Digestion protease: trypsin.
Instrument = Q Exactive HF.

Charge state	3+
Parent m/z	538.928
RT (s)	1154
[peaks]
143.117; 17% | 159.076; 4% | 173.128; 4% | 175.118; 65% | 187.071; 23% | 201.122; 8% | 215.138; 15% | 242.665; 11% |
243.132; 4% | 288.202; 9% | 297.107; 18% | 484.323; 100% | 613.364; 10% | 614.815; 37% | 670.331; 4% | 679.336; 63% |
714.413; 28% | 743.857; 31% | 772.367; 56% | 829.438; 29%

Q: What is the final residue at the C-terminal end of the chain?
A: That is arginine (R).

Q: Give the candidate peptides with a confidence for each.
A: AGEQ(+0.98)GRADDTEPVIR
Match confidence: 99%
Next best: -

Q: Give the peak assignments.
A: 484.323 y4, 175.118 y1, 679.336 y12^2, 772.367 y14^2, 614.815 y11^2, 743.857 y13^2, 829.438 y7, 714.413 y6, 187.071 internal GE, 242.665 y4^2, 613.364 y5, 288.202 y2, 670.331 y12-H2O^2, 159.076 internal GE-CO

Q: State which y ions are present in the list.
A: y1, y2, y4, y5, y6, y7, y11, y12, y13 and y14.

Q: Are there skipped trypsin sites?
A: 1, after R6.

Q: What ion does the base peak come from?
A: The identity of the m/z 484.323 peak is y4: the last 4 residues (PVIR), charge 1+.